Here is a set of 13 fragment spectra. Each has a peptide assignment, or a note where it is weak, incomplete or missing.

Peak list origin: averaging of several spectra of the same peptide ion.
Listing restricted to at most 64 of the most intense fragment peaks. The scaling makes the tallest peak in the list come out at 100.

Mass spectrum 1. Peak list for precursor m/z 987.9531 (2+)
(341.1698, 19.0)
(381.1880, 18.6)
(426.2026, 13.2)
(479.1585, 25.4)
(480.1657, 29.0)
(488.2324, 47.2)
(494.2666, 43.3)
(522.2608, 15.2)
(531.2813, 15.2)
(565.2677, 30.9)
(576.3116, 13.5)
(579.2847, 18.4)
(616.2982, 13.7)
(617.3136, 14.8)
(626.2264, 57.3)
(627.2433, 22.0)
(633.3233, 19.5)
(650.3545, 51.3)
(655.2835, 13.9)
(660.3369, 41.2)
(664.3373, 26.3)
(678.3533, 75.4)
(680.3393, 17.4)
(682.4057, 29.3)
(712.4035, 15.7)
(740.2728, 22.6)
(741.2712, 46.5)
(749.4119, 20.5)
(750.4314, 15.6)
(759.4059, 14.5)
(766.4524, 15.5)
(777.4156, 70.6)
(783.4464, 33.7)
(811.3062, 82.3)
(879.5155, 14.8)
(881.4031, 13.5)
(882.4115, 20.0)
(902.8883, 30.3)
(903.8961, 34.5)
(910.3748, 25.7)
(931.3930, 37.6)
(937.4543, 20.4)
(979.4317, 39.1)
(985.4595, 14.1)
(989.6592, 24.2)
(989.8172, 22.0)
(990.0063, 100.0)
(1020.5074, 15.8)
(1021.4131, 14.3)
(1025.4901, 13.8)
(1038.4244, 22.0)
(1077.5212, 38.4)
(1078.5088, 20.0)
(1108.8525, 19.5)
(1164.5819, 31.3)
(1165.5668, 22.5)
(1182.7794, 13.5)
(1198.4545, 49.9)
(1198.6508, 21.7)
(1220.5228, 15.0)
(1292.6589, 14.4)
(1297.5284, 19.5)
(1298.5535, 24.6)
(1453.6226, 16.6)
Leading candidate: IGFGFGVVC(+57.02)QVANFYC(+57.02)H (confidence 99%)
Matched intensity: 49%
Peak labels:
y3+: 479.1585
a5+: 494.2666
b5+: 522.2608
b6+: 579.2847
y4+: 626.2264
a7+: 650.3545
b7-H2O+: 660.3369
b7+: 678.3533
y5+: 740.2728
b8-H2O+: 759.4059
b8+: 777.4156
y6+: 811.3062
y15++: 902.8883
y7+: 910.3748
y16++: 931.3930
b9+: 937.4543
parent-NH3++: 979.4317
y8-NH3+: 1021.4131
y8+: 1038.4244
b11+: 1164.5819
b11+ 13C: 1165.5668
y9+: 1198.4545
y10+: 1297.5284
y10+ 13C: 1298.5535
y12+: 1453.6226

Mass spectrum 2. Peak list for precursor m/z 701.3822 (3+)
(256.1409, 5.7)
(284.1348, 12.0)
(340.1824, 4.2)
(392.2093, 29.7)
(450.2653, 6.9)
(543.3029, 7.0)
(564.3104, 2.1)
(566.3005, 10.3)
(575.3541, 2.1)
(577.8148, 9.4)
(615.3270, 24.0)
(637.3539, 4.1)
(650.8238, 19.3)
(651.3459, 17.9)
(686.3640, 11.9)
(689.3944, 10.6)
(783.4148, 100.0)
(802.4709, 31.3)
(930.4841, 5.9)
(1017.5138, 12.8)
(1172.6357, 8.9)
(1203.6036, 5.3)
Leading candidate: KLYVANLPWSFPAPEIEK (confidence 99%)
Matched intensity: 95%
Peak labels:
int PW-CO: 256.1409
int PW: 284.1348
int PEI: 340.1824
y7++: 392.2093
b8++: 450.2653
b9++: 543.3029
b5+: 575.3541
b10-H2O++: 577.8148
y5+: 615.3270
y11++: 650.8238
b11-H2O++: 651.3459
y6+: 686.3640
b6+: 689.3944
y7+: 783.4148
b7+: 802.4709
y8+: 930.4841
y9+: 1017.5138
b10+: 1172.6357
y10+: 1203.6036

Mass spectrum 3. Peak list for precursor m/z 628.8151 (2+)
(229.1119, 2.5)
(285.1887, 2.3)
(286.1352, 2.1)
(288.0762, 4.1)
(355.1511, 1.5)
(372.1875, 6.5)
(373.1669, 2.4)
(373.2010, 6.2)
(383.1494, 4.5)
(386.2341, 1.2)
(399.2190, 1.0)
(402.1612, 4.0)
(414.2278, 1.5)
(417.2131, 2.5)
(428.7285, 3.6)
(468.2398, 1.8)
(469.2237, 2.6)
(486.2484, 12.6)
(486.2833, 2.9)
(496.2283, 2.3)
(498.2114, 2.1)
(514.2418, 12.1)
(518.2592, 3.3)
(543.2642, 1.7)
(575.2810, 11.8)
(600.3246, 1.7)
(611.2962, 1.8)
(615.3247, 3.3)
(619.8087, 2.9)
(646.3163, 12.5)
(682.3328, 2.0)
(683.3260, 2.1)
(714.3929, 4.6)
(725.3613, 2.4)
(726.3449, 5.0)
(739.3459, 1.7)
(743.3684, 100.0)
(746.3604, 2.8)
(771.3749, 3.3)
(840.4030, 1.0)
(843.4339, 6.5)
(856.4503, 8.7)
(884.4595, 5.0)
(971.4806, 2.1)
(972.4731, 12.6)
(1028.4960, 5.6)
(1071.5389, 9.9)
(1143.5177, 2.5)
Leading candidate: LDGDLPAGTGAGGR (confidence 99%)
Matched intensity: 71%
Peak labels:
b2+: 229.1119
b3+: 286.1352
int DGD: 288.0762
y9++: 372.1875
b4-H2O+: 383.1494
y5+: 417.2131
y10++: 428.7285
a5+: 486.2484
b5-H2O+: 496.2283
b5+: 514.2418
y6+: 518.2592
y7+: 575.2810
b6+: 611.2962
y8+: 646.3163
b7+: 682.3328
y9-H2O+: 725.3613
y9-NH3+: 726.3449
b8+: 739.3459
y9+: 743.3684
b9+: 840.4030
y10+: 856.4503
y11+: 971.4806
y12+: 1028.4960
y13+: 1143.5177

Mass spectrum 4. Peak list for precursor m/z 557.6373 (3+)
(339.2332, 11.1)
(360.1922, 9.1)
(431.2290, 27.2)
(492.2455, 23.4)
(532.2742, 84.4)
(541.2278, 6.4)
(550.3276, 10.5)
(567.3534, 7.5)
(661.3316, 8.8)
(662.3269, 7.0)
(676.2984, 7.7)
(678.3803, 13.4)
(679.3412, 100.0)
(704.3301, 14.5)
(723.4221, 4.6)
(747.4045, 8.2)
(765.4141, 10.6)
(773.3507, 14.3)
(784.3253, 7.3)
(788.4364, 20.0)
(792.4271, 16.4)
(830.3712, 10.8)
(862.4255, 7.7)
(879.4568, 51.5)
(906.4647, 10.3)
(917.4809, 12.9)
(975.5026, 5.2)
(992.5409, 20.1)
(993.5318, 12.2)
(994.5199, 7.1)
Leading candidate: KPLPNQSNIFTAQGR (confidence 99%)
Matched intensity: 78%
Peak labels:
b3+: 339.2332
y3+: 360.1922
y4+: 431.2290
y5+: 532.2742
int PNQSN: 541.2278
b5+: 550.3276
y6-H2O+: 661.3316
y6-NH3+: 662.3269
b6+: 678.3803
y6+: 679.3412
b7-H2O+: 747.4045
b7+: 765.4141
y7+: 792.4271
b8-NH3+: 862.4255
b8+: 879.4568
y8+: 906.4647
b9-NH3+: 975.5026
b9+: 992.5409
b9+ 13C: 993.5318
b9+ 13C2: 994.5199

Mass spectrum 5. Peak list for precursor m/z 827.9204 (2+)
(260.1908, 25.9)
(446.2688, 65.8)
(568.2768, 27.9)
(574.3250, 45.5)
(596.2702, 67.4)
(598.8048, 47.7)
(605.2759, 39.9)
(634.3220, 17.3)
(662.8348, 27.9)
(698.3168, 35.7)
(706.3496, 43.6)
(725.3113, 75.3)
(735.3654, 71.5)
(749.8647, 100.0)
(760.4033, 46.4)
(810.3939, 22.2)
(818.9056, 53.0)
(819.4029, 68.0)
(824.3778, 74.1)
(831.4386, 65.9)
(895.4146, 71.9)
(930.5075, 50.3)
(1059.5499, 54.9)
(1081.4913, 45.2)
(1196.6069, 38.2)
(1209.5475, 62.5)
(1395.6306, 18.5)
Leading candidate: GVSSGAHEVAWQWLK (confidence 99%)
Matched intensity: 93%
Peak labels:
y2+: 260.1908
y3+: 446.2688
a7+: 568.2768
y4+: 574.3250
b7+: 596.2702
y9++: 598.8048
b12++: 605.2759
y10++: 634.3220
y11++: 662.8348
b13++: 698.3168
y12++: 706.3496
b8+: 725.3113
y13++: 749.8647
y5+: 760.4033
parent-H2O++: 818.9056
parent-NH3++: 819.4029
b9+: 824.3778
y6+: 831.4386
b10+: 895.4146
y7+: 930.5075
y8+: 1059.5499
b11+: 1081.4913
y9+: 1196.6069
b12+: 1209.5475
b13+: 1395.6306

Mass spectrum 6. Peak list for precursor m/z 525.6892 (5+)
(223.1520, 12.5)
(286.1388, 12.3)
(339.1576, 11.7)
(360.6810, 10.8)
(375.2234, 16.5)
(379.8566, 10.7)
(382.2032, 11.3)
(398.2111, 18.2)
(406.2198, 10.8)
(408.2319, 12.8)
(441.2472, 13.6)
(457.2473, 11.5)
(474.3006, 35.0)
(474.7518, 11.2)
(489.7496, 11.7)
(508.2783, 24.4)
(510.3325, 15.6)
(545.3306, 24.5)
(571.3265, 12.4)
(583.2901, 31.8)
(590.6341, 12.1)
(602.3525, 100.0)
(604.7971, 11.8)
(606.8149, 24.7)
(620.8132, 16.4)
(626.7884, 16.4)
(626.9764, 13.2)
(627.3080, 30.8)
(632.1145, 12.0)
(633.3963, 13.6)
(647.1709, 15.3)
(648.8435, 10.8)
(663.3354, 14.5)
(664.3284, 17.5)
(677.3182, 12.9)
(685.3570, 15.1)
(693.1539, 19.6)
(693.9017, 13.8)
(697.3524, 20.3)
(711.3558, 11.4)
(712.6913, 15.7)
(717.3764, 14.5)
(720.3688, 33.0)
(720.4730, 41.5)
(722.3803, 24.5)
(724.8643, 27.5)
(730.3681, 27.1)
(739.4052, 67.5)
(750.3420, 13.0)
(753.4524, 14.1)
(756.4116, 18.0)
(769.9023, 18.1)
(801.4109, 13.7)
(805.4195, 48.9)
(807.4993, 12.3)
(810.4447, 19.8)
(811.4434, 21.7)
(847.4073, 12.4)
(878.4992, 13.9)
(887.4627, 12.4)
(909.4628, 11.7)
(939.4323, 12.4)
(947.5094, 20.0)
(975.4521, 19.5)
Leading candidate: KPLPVVDEHAVAGVGHAHAHGAVLSR (confidence 99%)
Matched intensity: 46%
Peak labels:
y3+: 375.2234
y4+: 474.3006
b9++: 508.2783
y5+: 545.3306
y6+: 602.3525
y12++: 606.8149
b13-NH3++: 648.8435
y20+++: 664.3284
int PVVDEH: 677.3182
y21+++: 697.3524
y15-H2O++: 711.3558
y15++: 720.3688
y7-NH3+: 722.3803
y22+++: 730.3681
y7+: 739.4052
y16++: 769.9023
y17++: 805.4195
y8+: 810.4447
b8+: 878.4992
y9+: 947.5094

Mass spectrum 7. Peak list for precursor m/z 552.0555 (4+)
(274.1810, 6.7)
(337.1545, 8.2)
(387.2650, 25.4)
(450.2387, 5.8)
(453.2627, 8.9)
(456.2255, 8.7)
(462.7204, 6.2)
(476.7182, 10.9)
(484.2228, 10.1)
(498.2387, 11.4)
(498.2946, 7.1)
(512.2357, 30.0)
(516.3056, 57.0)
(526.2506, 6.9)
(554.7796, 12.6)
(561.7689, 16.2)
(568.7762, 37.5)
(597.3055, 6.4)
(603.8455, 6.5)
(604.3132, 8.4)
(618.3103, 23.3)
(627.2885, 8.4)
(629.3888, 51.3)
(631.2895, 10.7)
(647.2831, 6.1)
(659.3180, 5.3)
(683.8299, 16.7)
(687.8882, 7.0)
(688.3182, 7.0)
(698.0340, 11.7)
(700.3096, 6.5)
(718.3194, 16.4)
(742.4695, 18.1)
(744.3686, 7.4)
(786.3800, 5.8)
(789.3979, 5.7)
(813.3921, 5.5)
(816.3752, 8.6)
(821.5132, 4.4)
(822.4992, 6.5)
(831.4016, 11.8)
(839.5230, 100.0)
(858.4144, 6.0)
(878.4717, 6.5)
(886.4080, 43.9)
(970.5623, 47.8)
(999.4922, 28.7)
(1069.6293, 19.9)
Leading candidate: IAGAHFFSPAHVMPLLEIVR (confidence 99%)
Matched intensity: 69%
Peak labels:
y2+: 274.1810
int AGAH: 337.1545
y3+: 387.2650
b5+: 450.2387
int PLLE: 453.2627
b13+++: 456.2255
y4-H2O+: 498.2946
y4+: 516.3056
b11++: 568.7762
b6+: 597.3055
y10++: 603.8455
b12++: 618.3103
y5+: 629.3888
b13++: 683.8299
y12++: 687.8882
y19+++: 698.0340
y6+: 742.4695
b7+: 744.3686
b8-H2O+: 813.3921
y7-H2O+: 821.5132
y7-NH3+: 822.4992
b8+: 831.4016
y7+: 839.5230
y15++: 878.4717
y8+: 970.5623
b10+: 999.4922
y9+: 1069.6293

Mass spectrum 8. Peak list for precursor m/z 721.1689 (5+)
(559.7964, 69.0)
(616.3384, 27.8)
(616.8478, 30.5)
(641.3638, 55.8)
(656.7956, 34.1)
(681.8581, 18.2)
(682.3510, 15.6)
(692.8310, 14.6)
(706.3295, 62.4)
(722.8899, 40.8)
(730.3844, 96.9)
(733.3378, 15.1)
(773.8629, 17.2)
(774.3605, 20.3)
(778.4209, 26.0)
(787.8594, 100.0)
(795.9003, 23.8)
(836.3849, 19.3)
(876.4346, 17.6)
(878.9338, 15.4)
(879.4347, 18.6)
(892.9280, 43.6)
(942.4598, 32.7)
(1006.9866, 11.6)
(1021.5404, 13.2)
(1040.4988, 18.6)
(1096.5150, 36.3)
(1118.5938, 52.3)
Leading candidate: HHGLSQLETHGDVYPLVQMPMLPSGVHPQQLR (confidence 90%)
Matched intensity: 76%
Peak labels:
y10++: 559.7964
y11++: 616.3384
y11++ 13C: 616.8478
y5+: 641.3638
b12++: 656.7956
y12++: 681.8581
y12++ 13C: 682.3510
b13++: 706.3295
y13++: 730.3844
y6+: 778.4209
b14++: 787.8594
y14++: 795.9003
b15++: 836.3849
b16++: 892.9280
b17++: 942.4598
y9+: 1021.5404
y10+: 1118.5938

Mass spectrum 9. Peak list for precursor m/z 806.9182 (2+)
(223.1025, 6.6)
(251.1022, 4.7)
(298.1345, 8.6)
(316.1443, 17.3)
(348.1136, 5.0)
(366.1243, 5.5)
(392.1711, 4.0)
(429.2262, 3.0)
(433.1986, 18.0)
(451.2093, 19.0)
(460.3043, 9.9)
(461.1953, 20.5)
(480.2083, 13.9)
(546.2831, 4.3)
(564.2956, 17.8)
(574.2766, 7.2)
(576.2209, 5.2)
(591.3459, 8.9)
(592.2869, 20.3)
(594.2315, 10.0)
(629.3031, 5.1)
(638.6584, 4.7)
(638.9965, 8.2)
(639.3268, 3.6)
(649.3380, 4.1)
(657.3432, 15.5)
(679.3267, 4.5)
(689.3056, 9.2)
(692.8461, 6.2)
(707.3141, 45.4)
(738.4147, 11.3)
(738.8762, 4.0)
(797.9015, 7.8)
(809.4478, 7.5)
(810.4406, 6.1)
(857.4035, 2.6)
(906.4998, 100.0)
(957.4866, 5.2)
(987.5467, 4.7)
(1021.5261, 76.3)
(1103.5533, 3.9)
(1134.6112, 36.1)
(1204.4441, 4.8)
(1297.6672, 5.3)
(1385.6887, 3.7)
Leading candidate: LDSYLDPAFMSIIK (confidence 99%)
Matched intensity: 77%
Peak labels:
int SY-CO: 223.1025
int SY: 251.1022
b3-H2O+: 298.1345
b3+: 316.1443
int DSY-H2O: 348.1136
int DSY: 366.1243
int YLD: 392.1711
y4+: 460.3043
b4-H2O+: 461.1953
a5+: 564.2956
b5-H2O+: 574.2766
y5+: 591.3459
b5+: 592.2869
y11++: 649.3380
a6+: 679.3267
b6-H2O+: 689.3056
y12++: 692.8461
b6+: 707.3141
y6+: 738.4147
parent-H2O++: 797.9015
y7+: 809.4478
y7+ 13C: 810.4406
y8+: 906.4998
y9+: 1021.5261
y10+: 1134.6112
y11+: 1297.6672

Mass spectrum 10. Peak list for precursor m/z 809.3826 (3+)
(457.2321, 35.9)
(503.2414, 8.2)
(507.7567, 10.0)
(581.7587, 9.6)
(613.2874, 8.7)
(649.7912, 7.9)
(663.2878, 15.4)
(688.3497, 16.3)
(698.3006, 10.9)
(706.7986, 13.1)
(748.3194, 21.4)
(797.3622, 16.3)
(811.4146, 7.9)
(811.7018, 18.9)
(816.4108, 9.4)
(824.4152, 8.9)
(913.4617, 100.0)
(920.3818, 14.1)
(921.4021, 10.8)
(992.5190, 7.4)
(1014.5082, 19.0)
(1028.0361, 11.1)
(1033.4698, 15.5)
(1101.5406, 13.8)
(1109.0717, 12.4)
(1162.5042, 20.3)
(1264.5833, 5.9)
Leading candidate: KTYGYC(+57.02)FIEYSTPQEAELAR (confidence 90%)
Matched intensity: 76%
Peak labels:
y8++: 457.2321
y9++: 507.7567
b9++: 581.7587
b5+: 613.2874
b10++: 663.2878
y6+: 688.3497
b11-NH3++: 698.3006
b11++: 706.7986
b12-H2O++: 748.3194
y7+: 816.4108
y8+: 913.4617
b7+: 920.3818
y9+: 1014.5082
b8+: 1033.4698
y10+: 1101.5406
b9+: 1162.5042
y11+: 1264.5833

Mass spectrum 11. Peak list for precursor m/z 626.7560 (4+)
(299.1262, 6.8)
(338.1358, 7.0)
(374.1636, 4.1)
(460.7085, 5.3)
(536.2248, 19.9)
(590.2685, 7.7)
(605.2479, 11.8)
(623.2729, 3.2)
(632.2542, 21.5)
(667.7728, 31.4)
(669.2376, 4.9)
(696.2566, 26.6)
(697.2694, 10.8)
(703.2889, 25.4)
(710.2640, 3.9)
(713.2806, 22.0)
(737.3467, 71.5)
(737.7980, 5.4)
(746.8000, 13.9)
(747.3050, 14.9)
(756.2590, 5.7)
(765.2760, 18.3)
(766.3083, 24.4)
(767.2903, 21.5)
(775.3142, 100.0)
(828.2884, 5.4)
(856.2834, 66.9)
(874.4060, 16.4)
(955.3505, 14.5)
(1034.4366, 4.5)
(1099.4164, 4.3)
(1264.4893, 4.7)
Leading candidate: KDEYC(+57.02)C(+57.02)VGSAANN(+0.98)C(+57.02)HPTNYSR (confidence 55%); KDEYC(+57.02)C(+57.02)VGSAAN(+0.98)NC(+57.02)HPTNYSR (confidence 45%)
The site of the modification is ambiguous.
Peak labels, assuming the first:
b4+: 536.2248
y5-NH3+: 623.2729
y10++: 632.2542
y11++: 667.7728
b5+: 696.2566
b5+ 13C: 697.2694
y12++: 703.2889
y6+: 737.3467
y13-H2O++: 737.7980
y13++: 746.8000
y13++ 13C: 747.3050
y14-H2O++: 766.3083
y14++: 775.3142
a6+: 828.2884
b6+: 856.2834
y7+: 874.4060
b7+: 955.3505
y8+: 1034.4366
b9+: 1099.4164

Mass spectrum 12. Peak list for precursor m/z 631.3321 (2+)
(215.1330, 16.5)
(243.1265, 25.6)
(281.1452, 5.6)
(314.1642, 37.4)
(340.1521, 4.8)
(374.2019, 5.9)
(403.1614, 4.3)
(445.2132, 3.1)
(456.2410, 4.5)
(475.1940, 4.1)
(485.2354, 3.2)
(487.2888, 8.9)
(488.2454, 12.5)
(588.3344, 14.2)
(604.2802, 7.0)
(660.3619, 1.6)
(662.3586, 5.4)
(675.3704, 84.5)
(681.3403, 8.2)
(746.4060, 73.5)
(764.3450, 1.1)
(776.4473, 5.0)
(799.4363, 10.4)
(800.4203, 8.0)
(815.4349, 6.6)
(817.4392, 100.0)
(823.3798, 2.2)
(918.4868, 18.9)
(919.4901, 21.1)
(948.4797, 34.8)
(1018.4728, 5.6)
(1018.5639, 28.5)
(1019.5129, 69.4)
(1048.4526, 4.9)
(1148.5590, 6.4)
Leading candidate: LEAMAASTIAQR (confidence 99%)
Matched intensity: 77%
Peak labels:
a2+: 215.1330
b2+: 243.1265
b3+: 314.1642
y3+: 374.2019
int EAMA: 403.1614
b4+: 445.2132
y4+: 487.2888
y5+: 588.3344
y6+: 675.3704
y7+: 746.4060
y8-H2O+: 799.4363
y8-NH3+: 800.4203
y8+: 817.4392
y9+: 948.4797
y10+: 1019.5129
y11+: 1148.5590

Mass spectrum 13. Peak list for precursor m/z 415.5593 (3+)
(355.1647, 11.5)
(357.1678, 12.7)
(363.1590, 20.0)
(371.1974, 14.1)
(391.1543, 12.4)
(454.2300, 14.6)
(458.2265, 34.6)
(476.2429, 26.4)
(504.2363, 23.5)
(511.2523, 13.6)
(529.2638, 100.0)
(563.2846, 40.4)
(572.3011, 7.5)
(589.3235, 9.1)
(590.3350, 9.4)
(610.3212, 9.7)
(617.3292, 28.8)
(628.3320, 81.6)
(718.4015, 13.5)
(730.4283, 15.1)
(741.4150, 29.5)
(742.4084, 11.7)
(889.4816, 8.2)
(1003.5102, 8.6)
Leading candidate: LGADFLVASSHK (confidence 99%)
Matched intensity: 75%
Peak labels:
b4+: 357.1678
y3+: 371.1974
int GADF: 391.1543
y4+: 458.2265
a5+: 476.2429
b5+: 504.2363
y5-H2O+: 511.2523
y5+: 529.2638
a6+: 589.3235
y6-H2O+: 610.3212
b6+: 617.3292
y6+: 628.3320
y7+: 741.4150
y7+ 13C: 742.4084
y9+: 1003.5102

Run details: The sample was obtained from Zea mays. The technique used to fragment the peptides was CID.